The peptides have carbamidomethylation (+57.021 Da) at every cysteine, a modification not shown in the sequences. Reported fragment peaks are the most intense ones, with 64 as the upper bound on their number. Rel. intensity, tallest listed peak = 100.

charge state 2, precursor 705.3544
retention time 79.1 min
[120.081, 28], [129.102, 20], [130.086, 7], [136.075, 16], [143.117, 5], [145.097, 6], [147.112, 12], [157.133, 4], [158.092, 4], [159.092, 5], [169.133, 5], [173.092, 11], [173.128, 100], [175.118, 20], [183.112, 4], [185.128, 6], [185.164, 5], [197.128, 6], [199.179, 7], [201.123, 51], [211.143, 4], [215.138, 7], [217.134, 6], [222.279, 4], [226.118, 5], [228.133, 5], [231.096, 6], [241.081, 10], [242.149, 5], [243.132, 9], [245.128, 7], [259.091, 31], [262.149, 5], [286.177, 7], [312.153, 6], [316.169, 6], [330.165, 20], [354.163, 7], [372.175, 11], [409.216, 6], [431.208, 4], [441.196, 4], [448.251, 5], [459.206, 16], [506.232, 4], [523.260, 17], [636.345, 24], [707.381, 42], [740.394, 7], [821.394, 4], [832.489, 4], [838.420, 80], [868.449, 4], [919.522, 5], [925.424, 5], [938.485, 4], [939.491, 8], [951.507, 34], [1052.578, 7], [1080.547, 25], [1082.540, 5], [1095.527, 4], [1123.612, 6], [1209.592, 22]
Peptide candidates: {"SLEEIMALNFSR": "99%"}
Precursor error: -5.5 ppm
Bonds covered: 10 of 11
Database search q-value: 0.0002
From protein: SMC5-SMC6 complex localization factor protein 2 (Slf2, Q6P9P0)
Residues the ladder does not order: S1-L2
Peak labels: a2 173.13, y7 838.42, b2 201.12, y6 707.38, y8 951.51, int(EE) 259.09, imm. F 120.08, y9 1080.55, y5 636.35, y10 1209.59, b3 330.17, y1 175.12, y4 523.26, b4 459.21, int(LEE) 372.18, int(EE-H2O) 241.08, int(LE) 243.13, int(LE-CO) 215.14, int(LEE-H2O) 354.16, y3 409.22, int(IMA) 316.17, b3-H2O 312.15, int(EE-CO) 231.10, int(AL) 185.13, y2 262.15, int(LN) 228.13, b2-H2O 183.11, y4-NH3 506.23, b4-H2O 441.20, y1-NH3 158.09, int(AL-CO) 157.13, y7-NH3 821.39

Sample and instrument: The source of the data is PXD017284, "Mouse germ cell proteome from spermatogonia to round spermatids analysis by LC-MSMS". Origin (species): Mus musculus. Sample conditions: material: male germ cells; fraction: fraction 4. The digest was prepared with trypsin. Instrument: Q Exactive HF; fragmentation: HCD.